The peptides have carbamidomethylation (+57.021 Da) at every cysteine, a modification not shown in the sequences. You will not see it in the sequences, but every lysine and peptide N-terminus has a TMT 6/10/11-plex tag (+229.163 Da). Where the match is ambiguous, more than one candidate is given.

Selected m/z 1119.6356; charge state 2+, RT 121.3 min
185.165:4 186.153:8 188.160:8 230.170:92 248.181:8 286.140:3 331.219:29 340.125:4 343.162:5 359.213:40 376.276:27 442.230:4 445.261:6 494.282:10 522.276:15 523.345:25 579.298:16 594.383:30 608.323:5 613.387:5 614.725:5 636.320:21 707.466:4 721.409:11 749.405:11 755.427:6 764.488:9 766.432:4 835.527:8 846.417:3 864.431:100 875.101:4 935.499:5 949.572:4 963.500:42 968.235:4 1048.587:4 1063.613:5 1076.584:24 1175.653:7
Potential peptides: {"EYGGLDVLVNNAGIAFK": "secure, 99%"}
Modifications: only the fixed ones
Formula: C97[13C]8H166N22[15N]2O29
Theoretical neutral mass: 2237.2462 Da
Share of listed intensity explained: 89%
Neutral mass: 2237.257 Da
Order not fixed by the main ion series: none
Fragment annotation: 376.276 -> y1; 523.345 -> y2; 594.383 -> y3; 707.466 -> y4; 764.488 -> y5; 835.527 -> y6; 949.572 -> y7; 1063.613 -> y8; 359.213 -> b1; 522.276 -> b2; 579.298 -> b3; 636.320 -> b4; 749.405 -> b5; 864.431 -> b6; 963.500 -> b7; 1076.584 -> b8; 1175.653 -> b9; 846.417 -> b6-H2O; 331.219 -> a1; 494.282 -> a2; 608.323 -> a4; 721.409 -> a5; 935.499 -> a7; 1048.587 -> a8; 286.140 -> int. GLD; 343.162 -> int. GGLD; 230.170 -> cleaved tag

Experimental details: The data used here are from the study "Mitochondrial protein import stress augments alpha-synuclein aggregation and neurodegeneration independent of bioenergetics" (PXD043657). Sample from Mus musculus. Conditions of this sample: material: spinal cord, Triton X-100 insoluble fraction; extract: 0.5% Triton X-100 insoluble fraction. For digestion, trypsin was used. Spectrometer: Orbitrap Fusion Lumos.